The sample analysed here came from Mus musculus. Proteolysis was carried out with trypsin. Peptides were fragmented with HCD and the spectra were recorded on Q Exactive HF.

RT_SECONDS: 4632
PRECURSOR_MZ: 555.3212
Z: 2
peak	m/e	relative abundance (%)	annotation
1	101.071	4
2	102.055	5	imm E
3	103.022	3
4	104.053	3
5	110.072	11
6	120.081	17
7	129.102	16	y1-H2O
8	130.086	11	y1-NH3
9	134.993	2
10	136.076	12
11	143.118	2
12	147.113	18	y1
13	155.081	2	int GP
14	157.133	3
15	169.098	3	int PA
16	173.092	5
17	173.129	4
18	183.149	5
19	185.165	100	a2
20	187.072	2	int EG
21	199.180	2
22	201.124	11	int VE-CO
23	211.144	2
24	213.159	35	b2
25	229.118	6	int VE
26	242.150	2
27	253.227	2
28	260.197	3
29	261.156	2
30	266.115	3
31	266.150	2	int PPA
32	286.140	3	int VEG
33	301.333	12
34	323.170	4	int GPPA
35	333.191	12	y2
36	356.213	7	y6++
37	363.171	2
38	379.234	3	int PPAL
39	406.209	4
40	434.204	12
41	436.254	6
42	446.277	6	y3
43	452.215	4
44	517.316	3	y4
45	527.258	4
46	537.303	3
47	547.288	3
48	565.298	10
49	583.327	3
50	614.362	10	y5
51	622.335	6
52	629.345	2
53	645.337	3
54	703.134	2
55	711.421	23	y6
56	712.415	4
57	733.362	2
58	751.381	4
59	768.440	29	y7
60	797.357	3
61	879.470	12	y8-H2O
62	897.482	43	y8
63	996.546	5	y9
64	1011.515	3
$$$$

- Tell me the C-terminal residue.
  K = lysine.

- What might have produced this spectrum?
  1) LVEGPPALWK (prob. 99%)